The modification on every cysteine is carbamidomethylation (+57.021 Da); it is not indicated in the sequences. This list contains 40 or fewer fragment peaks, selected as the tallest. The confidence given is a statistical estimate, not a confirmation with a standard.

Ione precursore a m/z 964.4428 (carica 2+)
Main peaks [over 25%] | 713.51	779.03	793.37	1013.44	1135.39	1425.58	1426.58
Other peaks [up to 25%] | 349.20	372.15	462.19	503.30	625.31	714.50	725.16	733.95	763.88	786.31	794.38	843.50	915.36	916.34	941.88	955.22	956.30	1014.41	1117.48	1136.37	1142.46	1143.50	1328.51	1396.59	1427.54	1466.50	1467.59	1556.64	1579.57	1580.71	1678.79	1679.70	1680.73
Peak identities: y3 +SSR (349.20), y4 +L (462.19), y5 +Y (625.31), y7 +PA (793.37), y9 +GY (1013.44), y10 +E (1142.46), y12 +GE (1328.51), y13 +P (1425.58), y13 2+ (713.51), y14 +M (1556.64), y14 2+ (779.03), y15 2+ +E (843.50), b3 +LEE (372.15), b4 +M (503.30), b7 +PGE (786.31), b8 +E (915.36), b10 +GY (1135.39), b13 +PAY (1466.50), b14 +L (1579.57), b10-H2O (1117.48), prec-H2O 2+ (955.22), y7 M+1 (794.38), b8 M+1 (916.34), y9 M+1 (1014.41), b10 M+1 (1136.37), y10 M+1 (1143.50), y13 M+1 (1426.58), b13 M+1 (1467.59), b14 M+1 (1580.71)
ID: LEEMPGEEGYPAYLSSR, near certain, 99%
Modifications: none
Theoretical neutral mass: 1926.8669 Da
Precursor error: +2.1 ppm
Bonds covered: 10 of 16
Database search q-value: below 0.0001
Neutral mass: 1926.871 Da
Residues whose order the peaks leave open: L1-E2, G6-E7, G9-Y10, P11-A12, S15-R17

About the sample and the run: In terms of species, the sample is from Eubacterium limosum. Sample conditions: strain: ATCC 8486; genome: CP019962.1; material: cells; treatment: gamma-butyrobetaine as growth substrate; dose: 50 mM; medium: defined anaerobic low salt medium. The peptides result from digestion with trypsin. The mass spectrometer was Orbitrap Fusion. Fragment masses are of low resolution, good to about 0.5 m/z.